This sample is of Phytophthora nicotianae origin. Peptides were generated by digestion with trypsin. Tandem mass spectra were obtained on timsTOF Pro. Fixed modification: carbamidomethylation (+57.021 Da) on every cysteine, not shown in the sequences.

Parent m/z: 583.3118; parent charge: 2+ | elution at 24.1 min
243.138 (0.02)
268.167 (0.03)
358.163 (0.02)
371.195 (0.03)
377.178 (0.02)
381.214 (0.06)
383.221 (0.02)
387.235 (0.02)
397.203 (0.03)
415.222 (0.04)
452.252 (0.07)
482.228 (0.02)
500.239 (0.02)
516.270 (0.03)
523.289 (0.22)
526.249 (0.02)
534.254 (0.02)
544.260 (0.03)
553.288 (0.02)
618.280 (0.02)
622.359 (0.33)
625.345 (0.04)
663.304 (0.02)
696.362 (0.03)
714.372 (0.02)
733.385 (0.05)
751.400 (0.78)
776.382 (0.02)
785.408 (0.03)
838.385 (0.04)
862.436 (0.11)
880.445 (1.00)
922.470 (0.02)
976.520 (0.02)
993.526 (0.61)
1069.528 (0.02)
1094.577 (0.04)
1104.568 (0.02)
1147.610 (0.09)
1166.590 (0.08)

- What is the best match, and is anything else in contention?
  #1 ATLEEVAAYAK, almost certain, 99%

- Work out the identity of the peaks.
  b3-H2O = 268.167; internal-EEV = 358.163; internal-EVAA = 371.195; y3 = 381.214; b4 = 415.222; y4 = 452.252; a5 = 516.270; y5 = 523.289; b5-H2O = 526.249; b5 = 544.260; y6 = 622.359; b7-H2O = 696.362; b7 = 714.372; y7-H2O = 733.385; y7 = 751.400; b8 = 785.408; y8-H2O = 862.436; y8 = 880.445; y9 = 993.526; y10 = 1094.577